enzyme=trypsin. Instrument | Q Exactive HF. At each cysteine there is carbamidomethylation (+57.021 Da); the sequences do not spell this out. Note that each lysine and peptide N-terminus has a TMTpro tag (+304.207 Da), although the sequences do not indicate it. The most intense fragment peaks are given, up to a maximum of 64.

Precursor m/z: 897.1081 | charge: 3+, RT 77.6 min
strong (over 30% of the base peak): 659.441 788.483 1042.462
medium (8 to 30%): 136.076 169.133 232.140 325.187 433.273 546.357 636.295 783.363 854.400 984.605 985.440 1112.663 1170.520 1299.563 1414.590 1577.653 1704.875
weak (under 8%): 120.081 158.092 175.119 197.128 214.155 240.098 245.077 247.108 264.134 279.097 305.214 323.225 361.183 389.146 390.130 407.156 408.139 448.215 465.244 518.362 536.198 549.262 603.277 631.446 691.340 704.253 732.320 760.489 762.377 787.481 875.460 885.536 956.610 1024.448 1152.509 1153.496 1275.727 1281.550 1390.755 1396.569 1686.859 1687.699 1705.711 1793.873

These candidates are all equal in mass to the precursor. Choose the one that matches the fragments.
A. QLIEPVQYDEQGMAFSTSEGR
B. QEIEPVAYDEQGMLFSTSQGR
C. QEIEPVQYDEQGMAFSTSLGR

A

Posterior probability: 99%
Assignments: y1 = 175.119, y2 = 232.140, y3 = 361.183, y4 = 448.215, y5 = 549.262, y6 = 636.295, y7 = 783.363, y8 = 854.400, y9 = 985.440, y10 = 1042.462, y11 = 1170.520, y12 = 1299.563, y13 = 1414.590, y14 = 1577.653, y15 = 1705.711, b1 = 433.273, b2 = 546.357, b3 = 659.441, b4 = 788.483, b5 = 885.536, b6 = 984.605, b7 = 1112.663, b8 = 1275.727, b9 = 1390.755, b12 = 1704.875, y1-NH3 = 158.092, y10-H2O = 1024.448, y11-H2O = 1152.509, y11-NH3 = 1153.496, y12-H2O = 1281.550, y13-H2O = 1396.569, y15-H2O = 1687.699, b12-H2O = 1686.859, a2 = 518.362, a3 = 631.446, a4 = 760.489, a6 = 956.610, int. PV-CO = 169.133, int. PV = 197.128, int. DE = 245.077, int. YD = 279.097, int. PVQ = 325.187, int. YDE-H2O = 390.130, int. QYD = 407.156, int. YDE = 408.139, int. QYDE = 536.198, int. PVQYD = 603.277, int. PVQYDE = 732.320, imm. F = 120.081, imm. Y = 136.076, whole tag = 305.214